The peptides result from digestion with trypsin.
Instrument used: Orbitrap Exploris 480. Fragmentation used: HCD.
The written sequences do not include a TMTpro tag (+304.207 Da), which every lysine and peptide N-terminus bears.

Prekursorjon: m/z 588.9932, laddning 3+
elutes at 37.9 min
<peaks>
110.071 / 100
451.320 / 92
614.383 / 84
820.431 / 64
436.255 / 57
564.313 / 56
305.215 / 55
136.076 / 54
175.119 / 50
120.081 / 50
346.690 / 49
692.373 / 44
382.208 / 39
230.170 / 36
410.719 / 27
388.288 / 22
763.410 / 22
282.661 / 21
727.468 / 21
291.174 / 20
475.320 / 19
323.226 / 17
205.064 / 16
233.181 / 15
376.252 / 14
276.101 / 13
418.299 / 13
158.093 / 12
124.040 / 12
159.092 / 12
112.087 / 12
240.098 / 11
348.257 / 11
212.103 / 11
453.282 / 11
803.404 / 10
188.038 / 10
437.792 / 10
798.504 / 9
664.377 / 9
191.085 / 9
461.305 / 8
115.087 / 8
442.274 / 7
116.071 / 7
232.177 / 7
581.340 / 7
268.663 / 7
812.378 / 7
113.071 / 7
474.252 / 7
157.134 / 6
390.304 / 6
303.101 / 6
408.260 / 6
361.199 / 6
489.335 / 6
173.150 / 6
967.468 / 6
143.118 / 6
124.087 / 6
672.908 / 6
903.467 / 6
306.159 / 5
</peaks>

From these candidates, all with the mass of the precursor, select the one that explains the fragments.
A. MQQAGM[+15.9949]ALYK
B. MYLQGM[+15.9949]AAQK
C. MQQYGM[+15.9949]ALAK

Candidate A.

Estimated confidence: 0.99
Ions assigned: 136.076 imm(Y), 276.101 internal AGM[+15.9949], 305.215 intact tag, 408.260 a1, 436.255 b1, 451.320 y1, 564.313 b2, 614.383 y2, 664.377 a3, 692.373 b3, 727.468 y3, 763.410 b4, 798.504 y4, 803.404 b5-NH3, 820.431 b5, 903.467 b6-CH4SO, 967.468 b6